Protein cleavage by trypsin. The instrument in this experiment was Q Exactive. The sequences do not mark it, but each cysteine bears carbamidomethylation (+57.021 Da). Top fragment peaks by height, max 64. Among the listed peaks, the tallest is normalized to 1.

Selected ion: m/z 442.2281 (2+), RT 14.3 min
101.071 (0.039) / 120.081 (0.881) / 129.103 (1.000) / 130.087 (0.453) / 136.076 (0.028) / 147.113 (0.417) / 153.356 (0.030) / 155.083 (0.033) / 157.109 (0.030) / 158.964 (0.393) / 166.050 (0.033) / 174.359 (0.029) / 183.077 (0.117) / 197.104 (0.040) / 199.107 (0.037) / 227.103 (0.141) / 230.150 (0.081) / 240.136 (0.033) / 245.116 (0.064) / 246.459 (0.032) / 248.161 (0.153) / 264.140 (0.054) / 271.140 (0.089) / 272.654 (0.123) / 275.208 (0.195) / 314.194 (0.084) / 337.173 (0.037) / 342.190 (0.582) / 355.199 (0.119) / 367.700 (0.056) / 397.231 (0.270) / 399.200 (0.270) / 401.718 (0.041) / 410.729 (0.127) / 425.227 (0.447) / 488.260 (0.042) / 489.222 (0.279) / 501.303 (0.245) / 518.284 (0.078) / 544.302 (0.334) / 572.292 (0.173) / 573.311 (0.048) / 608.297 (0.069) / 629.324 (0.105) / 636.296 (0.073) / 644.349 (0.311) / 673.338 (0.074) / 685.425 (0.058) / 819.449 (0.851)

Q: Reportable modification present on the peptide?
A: Yes, report oxidation on M4.

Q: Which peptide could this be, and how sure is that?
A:
#1 RGQM[+15.9949]FTK, confident

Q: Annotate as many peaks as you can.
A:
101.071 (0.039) immonium Q / 120.081 (0.881) immonium F / 129.103 (1.000) y1-H2O / 130.087 (0.453) y1-NH3 / 136.076 (0.028) unknown / 147.113 (0.417) y1 / 153.356 (0.030) unknown / 155.083 (0.033) unknown / 157.109 (0.030) unknown / 158.964 (0.393) unknown / 166.050 (0.033) unknown / 174.359 (0.029) unknown / 183.077 (0.117) unknown / 197.104 (0.040) b2-NH3 / 199.107 (0.037) unknown / 227.103 (0.141) unknown / 230.150 (0.081) y2-H2O / 240.136 (0.033) unknown / 245.116 (0.064) b4(2+) / 246.459 (0.032) unknown / 248.161 (0.153) y2 / 264.140 (0.054) unknown / 271.140 (0.089) unknown / 272.654 (0.123) unknown / 275.208 (0.195) unknown / 314.194 (0.084) a3 / 337.173 (0.037) unknown / 342.190 (0.582) b3 / 355.199 (0.119) unknown / 367.700 (0.056) unknown / 397.231 (0.270) unknown / 399.200 (0.270) unknown / 401.718 (0.041) unknown / 410.729 (0.127) unknown / 425.227 (0.447) b4-CH4SO / 488.260 (0.042) unknown / 489.222 (0.279) b4 / 501.303 (0.245) unknown / 518.284 (0.078) unknown / 544.302 (0.334) unknown / 572.292 (0.173) b5-CH4SO / 573.311 (0.048) unknown / 608.297 (0.069) a5 / 629.324 (0.105) unknown / 636.296 (0.073) b5 / 644.349 (0.311) unknown / 673.338 (0.074) b6-CH4SO / 685.425 (0.058) unknown / 819.449 (0.851) unknown

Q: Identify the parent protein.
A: Probable transcriptional regulatory protein FUT82_16160 (yebC, A0A0B7GXH5, Treponema phagedenis), residues 21 to 27 (not unique: other genes encoding it, 1).